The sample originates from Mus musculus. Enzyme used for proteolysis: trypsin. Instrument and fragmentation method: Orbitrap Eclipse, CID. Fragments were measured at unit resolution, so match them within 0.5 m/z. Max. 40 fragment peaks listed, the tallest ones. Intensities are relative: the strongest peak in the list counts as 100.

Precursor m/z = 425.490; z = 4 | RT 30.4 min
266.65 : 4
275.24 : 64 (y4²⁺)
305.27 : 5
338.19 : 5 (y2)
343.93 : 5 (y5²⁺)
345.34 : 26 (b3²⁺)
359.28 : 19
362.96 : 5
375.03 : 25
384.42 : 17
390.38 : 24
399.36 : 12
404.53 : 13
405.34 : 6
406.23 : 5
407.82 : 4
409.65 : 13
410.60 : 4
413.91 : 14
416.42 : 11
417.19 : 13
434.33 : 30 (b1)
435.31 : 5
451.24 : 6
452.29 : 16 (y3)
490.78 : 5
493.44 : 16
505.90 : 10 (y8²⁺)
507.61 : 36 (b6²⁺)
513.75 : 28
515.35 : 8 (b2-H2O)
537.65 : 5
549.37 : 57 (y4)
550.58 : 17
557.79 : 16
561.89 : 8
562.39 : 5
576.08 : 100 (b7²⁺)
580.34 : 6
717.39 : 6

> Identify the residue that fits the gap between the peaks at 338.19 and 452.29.
The spacing of 114.10 matches asparagine (N), whose residue mass is 114.04.

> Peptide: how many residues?
A total of 11 residues.

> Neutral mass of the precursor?
The m/z less the proton mass (1.00728), all multiplied by 4, is 1697.931 Da.

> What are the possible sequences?
(tmtpro)-EVRPQVHPNYR
Estimated probability: 0.99
Alternatives: none close

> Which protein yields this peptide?
V-type proton ATPase subunit G 2 (Atp6v1g2, Q9WTT4), residues 105 to 115.

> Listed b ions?
b1, b3, b6 and b7.

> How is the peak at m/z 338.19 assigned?
Assignment for m/z 338.19: y2, i.e. the last 2 residues (YR), charge 1+.